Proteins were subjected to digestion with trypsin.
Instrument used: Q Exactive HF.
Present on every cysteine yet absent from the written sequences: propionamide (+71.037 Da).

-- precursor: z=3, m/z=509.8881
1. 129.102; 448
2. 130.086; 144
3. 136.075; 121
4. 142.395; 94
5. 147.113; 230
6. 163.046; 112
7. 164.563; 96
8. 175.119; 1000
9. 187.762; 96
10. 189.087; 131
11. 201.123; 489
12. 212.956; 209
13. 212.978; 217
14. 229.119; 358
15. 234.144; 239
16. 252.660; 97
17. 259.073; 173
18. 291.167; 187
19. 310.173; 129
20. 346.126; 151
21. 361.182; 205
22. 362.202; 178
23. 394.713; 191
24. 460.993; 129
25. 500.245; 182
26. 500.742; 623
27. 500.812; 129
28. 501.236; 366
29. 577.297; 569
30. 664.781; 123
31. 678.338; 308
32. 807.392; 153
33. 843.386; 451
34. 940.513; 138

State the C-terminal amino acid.
Lysine [K].

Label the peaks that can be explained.
147.11 y1; 234.14 y2; 291.17 y3; 362.20 y4; 577.30 y6; 678.34 y7; 807.39 y8; 229.12 b2; 129.10 y1-H2O; 130.09 y1-NH3; 201.12 a2; 346.13 internal ESE

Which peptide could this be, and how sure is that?
VESEEM(+15.99)ETSQAGSK
Match confidence: confident
Other possibilities: none in contention